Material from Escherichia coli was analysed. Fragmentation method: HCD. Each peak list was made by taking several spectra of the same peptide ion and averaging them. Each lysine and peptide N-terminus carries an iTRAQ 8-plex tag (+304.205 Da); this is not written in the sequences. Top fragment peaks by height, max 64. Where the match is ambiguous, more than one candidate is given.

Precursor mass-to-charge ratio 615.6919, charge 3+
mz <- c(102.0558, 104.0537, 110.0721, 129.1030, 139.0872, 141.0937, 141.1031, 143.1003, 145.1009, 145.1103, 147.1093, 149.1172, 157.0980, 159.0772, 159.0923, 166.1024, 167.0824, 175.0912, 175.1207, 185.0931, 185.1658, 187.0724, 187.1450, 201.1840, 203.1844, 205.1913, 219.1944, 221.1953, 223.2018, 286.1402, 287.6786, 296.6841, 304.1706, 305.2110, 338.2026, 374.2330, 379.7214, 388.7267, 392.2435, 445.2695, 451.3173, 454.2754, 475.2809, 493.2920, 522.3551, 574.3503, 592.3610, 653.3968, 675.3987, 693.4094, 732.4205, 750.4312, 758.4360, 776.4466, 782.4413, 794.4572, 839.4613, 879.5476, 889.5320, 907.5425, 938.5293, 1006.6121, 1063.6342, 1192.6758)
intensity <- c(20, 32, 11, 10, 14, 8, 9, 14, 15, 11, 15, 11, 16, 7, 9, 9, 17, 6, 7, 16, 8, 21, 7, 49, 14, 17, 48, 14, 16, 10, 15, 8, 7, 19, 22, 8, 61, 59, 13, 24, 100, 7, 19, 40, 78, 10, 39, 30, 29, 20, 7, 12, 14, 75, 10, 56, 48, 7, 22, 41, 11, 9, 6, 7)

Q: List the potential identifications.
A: STVTTLVGEMAK
Reliability: 99%

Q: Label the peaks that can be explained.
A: [(102.0558, "imm(E)"), (104.0537, "imm(M)"), (129.1030, "int(VG-28)"), (157.0980, "int(VG)"), (159.0772, "int(GE-28)"), (187.0724, "int(GE)"), (286.1402, "int(VGE)"), (305.2110, "intact tag"), (392.2435, "b1"), (451.3173, "y1"), (475.2809, "b2-18"), (493.2920, "b2"), (522.3551, "y2"), (574.3503, "b3-18"), (592.3610, "b3"), (653.3968, "y3"), (675.3987, "b4-18"), (693.4094, "b4"), (776.4466, "b5-18"), (782.4413, "y4"), (794.4572, "b5"), (839.4613, "y5"), (879.5476, "a6"), (889.5320, "b6-18"), (907.5425, "b6"), (938.5293, "y6"), (1006.6121, "b7"), (1063.6342, "b8"), (1192.6758, "b9")]

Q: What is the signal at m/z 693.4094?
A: The ion b4 gives the peak at m/z 693.4094; it corresponds to the first 4 residues (STVT), charge 1+.

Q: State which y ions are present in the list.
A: y1, y2, y3, y4, y5 and y6.

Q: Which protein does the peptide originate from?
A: UDP-N-acetylmuramoylalanine--D-glutamate ligase (murD, P14900), residues 117 to 128.